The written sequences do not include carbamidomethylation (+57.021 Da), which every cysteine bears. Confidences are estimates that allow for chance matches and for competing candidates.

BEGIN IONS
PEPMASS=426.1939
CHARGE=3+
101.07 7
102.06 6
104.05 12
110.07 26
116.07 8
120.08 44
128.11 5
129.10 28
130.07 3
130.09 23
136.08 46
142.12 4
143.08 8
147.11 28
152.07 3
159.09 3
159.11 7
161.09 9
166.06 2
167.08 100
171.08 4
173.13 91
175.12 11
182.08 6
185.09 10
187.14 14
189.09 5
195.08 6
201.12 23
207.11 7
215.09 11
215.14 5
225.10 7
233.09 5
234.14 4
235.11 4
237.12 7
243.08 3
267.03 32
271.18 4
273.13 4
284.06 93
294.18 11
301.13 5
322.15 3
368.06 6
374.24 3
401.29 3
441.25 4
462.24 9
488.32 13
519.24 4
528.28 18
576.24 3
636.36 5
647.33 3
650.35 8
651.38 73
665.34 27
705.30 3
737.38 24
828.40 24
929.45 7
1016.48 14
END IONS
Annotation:
147.11,y1
294.18,y2
441.25,y3
528.28,y4
665.34,y5
828.40,y6
929.45,y7
1016.48,y8
129.10,y1-H2O
130.09,y1-NH3
647.33,y5-H2O
243.08,b2-H2O
102.06,a1
233.09,a2
519.24,int. HSFF
104.05,Imm-M
110.07,Imm-H
120.08,Imm-F
136.08,Imm-Y
Assignment: EMSTYHSFFK
Reliability: 99%
Molecular formula: C59H81N13O17S | Calculated mass: 1275.5594 Da | Backbone bonds with an ion: 8 of 9 | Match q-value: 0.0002 | Source protein: Solute carrier family 3 member 2b isoform X1 (slc3a2b, A0ACD6B586) | Neutral mass: 1275.560 Da | Stretches of unproven order: E1-M2

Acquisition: The analysed material came from Danio rerio. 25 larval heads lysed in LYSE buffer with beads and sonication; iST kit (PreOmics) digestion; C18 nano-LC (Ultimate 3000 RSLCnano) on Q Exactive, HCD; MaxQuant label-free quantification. The protease here was trypsin. Acquired on Q Exactive. The peak lists were processed by MaxQuant, which moves fragments of known charge to their 1+ m/z.